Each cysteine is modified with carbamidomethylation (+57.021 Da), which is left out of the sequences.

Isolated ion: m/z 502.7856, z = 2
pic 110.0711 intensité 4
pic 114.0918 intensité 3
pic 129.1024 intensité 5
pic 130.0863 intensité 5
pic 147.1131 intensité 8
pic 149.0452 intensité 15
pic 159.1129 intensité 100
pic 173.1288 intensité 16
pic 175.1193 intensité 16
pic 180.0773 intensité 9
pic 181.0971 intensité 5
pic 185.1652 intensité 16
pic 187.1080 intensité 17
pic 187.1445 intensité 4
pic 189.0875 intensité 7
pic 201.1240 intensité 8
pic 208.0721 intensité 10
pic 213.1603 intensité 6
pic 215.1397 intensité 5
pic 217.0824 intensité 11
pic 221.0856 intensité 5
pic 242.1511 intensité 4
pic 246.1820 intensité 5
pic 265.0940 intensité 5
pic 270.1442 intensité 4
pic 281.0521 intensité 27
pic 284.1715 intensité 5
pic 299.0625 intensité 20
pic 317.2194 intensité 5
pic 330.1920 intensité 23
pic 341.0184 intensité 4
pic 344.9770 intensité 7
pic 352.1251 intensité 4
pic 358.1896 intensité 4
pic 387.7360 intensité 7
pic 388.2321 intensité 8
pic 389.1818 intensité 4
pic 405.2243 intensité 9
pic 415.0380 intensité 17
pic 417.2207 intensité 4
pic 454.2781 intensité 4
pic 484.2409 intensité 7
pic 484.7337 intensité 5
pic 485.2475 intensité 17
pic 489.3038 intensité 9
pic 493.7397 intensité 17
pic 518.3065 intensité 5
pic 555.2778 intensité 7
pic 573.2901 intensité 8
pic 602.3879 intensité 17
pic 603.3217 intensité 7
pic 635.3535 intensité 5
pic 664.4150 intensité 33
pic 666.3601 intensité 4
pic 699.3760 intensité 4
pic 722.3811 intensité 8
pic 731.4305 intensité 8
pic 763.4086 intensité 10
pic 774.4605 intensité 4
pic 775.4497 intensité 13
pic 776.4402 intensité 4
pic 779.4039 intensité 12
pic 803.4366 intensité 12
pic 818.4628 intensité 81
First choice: SVSELTAAVK
P(correct): 0.99
Next best: n/a
Chemical formula: C43H77N11O16
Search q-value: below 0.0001
Observed mass: 1003.557 Da
Order taken from the database: S1-V2, T6-A7
Assigned peaks:
m/z 147.1131: y1
m/z 246.1820: y2
m/z 317.2194: y3
m/z 489.3038: y5
m/z 602.3879: y6
m/z 731.4305: y7
m/z 818.4628: y8
m/z 187.1080: b2
m/z 129.1024: y1-H2O
m/z 130.0863: y1-NH3
m/z 159.1129: a2
m/z 242.1511: internal-AAV

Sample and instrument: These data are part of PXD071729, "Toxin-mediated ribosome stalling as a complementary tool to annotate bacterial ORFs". The sample is from Mycobacterium tuberculosis H37Rv. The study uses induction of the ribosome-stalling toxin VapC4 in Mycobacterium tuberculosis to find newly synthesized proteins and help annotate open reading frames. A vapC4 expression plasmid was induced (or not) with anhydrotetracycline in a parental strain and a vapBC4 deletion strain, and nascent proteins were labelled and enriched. For digestion, trypsin was used. Spectra were acquired on Orbitrap Eclipse.